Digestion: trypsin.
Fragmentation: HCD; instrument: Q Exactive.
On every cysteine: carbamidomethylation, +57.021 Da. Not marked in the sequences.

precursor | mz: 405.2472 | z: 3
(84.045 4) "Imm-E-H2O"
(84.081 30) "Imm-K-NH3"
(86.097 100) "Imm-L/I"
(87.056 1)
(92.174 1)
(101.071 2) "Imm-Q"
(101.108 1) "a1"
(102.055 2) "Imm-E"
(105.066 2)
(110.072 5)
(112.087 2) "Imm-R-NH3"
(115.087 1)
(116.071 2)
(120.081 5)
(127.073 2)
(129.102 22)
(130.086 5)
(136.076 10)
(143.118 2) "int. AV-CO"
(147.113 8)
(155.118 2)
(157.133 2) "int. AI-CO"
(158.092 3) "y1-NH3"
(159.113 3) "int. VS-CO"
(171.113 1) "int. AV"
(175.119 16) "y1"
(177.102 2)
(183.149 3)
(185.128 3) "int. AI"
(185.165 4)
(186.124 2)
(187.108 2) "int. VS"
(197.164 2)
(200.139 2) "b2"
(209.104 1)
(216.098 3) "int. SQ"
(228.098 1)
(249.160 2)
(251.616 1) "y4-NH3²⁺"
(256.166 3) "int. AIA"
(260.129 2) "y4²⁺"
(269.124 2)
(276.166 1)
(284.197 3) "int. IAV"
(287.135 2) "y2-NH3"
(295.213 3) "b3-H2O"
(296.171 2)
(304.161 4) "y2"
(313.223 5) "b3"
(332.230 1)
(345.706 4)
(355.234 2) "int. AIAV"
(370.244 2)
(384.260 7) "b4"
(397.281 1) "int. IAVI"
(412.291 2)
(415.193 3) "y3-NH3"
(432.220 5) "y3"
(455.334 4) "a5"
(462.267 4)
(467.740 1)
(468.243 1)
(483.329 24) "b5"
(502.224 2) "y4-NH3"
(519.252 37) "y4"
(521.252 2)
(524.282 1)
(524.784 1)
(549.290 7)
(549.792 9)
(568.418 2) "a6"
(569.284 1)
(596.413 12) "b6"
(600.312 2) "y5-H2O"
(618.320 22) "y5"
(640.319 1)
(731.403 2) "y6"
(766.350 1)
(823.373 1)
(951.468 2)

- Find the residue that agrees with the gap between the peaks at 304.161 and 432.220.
  A residue mass of 128.059, that of glutamine (Q), matches the observed gap of 128.059.

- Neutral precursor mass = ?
  1212.720 Da [(m/z − 1.00728) × 3].

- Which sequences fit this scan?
  KAIAVIVSQER - very high

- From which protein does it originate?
  Exported protein (VSAL_I1060, B6EIV1), residues 324 to 334.

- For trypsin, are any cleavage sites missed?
  Number missed: 1, directly after K1.

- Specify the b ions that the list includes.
  b2, b3, b4, b5 and b6.

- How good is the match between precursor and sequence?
  From the calculated m/z, 405.2470, an error of +0.6 ppm follows.